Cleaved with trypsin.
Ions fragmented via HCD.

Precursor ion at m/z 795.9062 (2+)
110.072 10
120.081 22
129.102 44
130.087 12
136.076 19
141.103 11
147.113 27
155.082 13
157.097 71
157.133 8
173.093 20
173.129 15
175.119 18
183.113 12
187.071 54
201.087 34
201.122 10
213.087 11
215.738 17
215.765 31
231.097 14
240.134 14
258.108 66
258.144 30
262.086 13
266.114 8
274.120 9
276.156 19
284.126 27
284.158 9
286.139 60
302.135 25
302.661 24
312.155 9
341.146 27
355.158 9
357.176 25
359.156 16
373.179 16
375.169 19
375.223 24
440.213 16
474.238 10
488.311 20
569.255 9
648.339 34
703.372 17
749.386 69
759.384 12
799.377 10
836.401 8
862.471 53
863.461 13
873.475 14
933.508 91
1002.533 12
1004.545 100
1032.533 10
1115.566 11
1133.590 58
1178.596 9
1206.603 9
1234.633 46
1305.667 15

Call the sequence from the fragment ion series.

The precursor is at m/z 795.9062, its charge is 2+, and its neutral mass is 1589.798 Da.

y series, read from the C-terminus, starting from water plus a proton (19.018):
y1 147.113: +128.095 = K
y2 276.156: +129.043 = E
y3 375.223: +99.067 = V
y4 488.311: +113.088 = L/I
y5 648.339: +160.028 = C(+57.02)
y6 749.386: +101.047 = T
y7 862.471: +113.085 = L/I
y8 933.508: +71.037 = A
y9 1004.545: +71.037 = A
y10 1133.590: +129.045 = E
y11 1234.633: +101.043 = T
y12 1305.667: +71.034 = A
Whole peptide (MH+) minus the last y ion: 285.14 = a gap, perhaps E + R, or V + W

b series from the N-terminal end, starting value H+ (1.007):
b? 157.097: +156.090 = a gap, perhaps R, or G + V
b? 286.139: +129.042 = E
b? 357.176: +71.037 = A

These singly charged ions give only part of the sequence: {156.090}EATEAALTC[+57.0215]LVEK. Read L as L or I.

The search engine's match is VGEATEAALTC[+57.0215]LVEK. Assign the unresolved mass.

156.090: VG, 156.090 by calculation
Total: 1589.797 Da calculated, 1589.798 Da from the precursor.

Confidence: 0.99
Interpreted peaks: 129.10: a2, 130.09: y1-NH3, 147.11: y1, 155.08: internal AT-H2O, 157.10: b2, 173.09: internal AT, 187.07: internal GE, 201.09: internal EA, 213.09: internal TE-H2O, 231.10: internal TE, 258.11: internal GEA, 258.14: a3, 262.09: internal TC[+57.0215], 274.12: internal C[+57.0215]L, 276.16: y2, 284.13: internal EAT-H2O, 286.14: b3, 302.14: internal EAT, 357.18: b4, 359.16: internal GEAT, 375.17: internal LTC[+57.0215], 375.22: y3, 440.21: b5-H2O, 474.24: internal TC[+57.0215]LV, 488.31: y4, 569.26: b6-H2O, 648.34: y5, 749.39: y6, 862.47: y7, 933.51: y8, 1004.55: y9, 1133.59: y10, 1234.63: y11, 1305.67: y12